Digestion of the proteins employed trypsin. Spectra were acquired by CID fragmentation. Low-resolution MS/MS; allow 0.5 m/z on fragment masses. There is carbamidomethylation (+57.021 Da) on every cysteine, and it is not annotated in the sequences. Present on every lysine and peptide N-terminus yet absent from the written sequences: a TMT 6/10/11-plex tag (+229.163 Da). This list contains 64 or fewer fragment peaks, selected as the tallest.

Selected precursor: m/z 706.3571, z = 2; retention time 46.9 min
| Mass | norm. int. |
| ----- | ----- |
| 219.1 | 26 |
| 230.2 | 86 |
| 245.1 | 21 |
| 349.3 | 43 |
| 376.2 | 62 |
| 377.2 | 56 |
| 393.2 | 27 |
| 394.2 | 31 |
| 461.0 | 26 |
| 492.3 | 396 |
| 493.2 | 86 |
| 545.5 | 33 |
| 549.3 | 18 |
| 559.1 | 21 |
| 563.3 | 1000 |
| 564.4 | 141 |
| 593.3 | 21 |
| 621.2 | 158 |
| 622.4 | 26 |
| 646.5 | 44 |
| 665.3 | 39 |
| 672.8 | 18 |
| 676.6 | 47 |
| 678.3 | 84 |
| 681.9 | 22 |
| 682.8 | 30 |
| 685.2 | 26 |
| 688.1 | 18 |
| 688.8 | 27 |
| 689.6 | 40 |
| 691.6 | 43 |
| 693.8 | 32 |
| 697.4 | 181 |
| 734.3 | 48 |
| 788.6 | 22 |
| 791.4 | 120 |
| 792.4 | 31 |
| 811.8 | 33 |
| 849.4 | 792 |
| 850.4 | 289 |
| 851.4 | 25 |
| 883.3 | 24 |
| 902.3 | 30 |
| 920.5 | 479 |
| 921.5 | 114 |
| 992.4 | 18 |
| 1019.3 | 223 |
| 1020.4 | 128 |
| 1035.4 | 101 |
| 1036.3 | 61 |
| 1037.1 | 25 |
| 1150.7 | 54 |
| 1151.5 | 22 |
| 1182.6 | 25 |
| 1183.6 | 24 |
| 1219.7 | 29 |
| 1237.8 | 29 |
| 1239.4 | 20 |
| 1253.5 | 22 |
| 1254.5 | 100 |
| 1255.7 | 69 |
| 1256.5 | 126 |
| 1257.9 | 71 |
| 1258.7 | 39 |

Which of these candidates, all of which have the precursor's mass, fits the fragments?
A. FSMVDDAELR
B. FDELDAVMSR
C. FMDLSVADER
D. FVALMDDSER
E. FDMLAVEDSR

B; FDELDAVMSR. The counts of b and y ions that match are 3 for A, 15 for B, 4 for C, 6 for D and 8 for E.

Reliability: secure, 99%
Fragment annotation:
ion	m/z
y5+	563.3
b5+	849.4
y8+	920.5
y4+ or b2+	492.3
b5+ iso1	850.4
parent-H2O++	697.4
b3+	621.2
y5+ iso1	564.4
y7+	791.4
y8+ iso1	921.5
y9+	1035.4
y6+	678.3
y3-NH3+	376.2
y9+ iso1	1036.3
b1+	377.2
b4+	734.3
a1+	349.3
y7+ iso1	792.4
b9-H2O+	1219.7
y3+	393.2
b3+ iso1	622.4
a3+	593.3
y2-NH3+	245.1